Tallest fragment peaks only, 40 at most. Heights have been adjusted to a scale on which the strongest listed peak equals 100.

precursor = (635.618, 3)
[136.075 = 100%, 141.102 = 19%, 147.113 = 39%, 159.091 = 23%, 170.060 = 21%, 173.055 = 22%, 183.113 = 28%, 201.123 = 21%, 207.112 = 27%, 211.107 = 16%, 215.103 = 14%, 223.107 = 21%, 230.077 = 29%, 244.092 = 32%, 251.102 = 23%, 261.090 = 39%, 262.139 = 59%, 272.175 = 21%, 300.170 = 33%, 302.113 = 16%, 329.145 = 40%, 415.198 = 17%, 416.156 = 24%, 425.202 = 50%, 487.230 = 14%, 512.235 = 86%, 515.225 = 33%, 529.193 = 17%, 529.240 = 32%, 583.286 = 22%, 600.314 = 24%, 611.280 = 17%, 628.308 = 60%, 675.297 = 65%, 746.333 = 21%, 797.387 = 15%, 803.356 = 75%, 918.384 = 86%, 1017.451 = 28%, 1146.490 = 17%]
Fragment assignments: y1 = 147.113, y2 = 262.139, y3 = 425.202, y4 = 512.235, y5 = 675.297, y6 = 746.333, y7 = 803.356, y8 = 918.384, y9 = 1017.451, y10 = 1146.490, b2 = 300.170, b3 = 415.198, b4 = 529.240, b5 = 628.308, y5-18^2 = 329.145, b5-17 = 611.280, a2 = 272.175, a5 = 600.314, int DG = 173.055, int VD = 215.103, int YS-28 = 223.107, int DN = 230.077, int DGA = 244.092, int YS = 251.102, int ME = 261.090, int WD = 302.113, int WDN = 416.156, int WDNV = 515.225, int YSYD = 529.193, Y immonium = 136.075, W immonium = 159.091
Sequences that fit: {"IWDNVMEVDGAYSYDK": 0.99}
Chemical formula: C85H121N19O29S; Monoisotopic mass: 1903.8298 Da; Cleavages seen: 14 of 15; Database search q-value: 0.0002; From protein: Extracellular solute-binding protein family 1 (Cthe_1020, A3DE73); Residues: 423-438; Precursor neutral mass: 1903.832 Da; Order taken from the database: I1-W2

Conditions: Recorded for this sample: organism: SEM1b microbial consortium (Ruminiclostridium thermocellum, Coprothermobacter proteolyticus, Methanothermobacter thermautotrophicus and others); material: cells from culture; medium: spruce cellulose medium; time: 13 h. The protein sample was treated with trypsin for digestion. For these measurements the instrument was Q Exactive and fragmentation was done by HCD.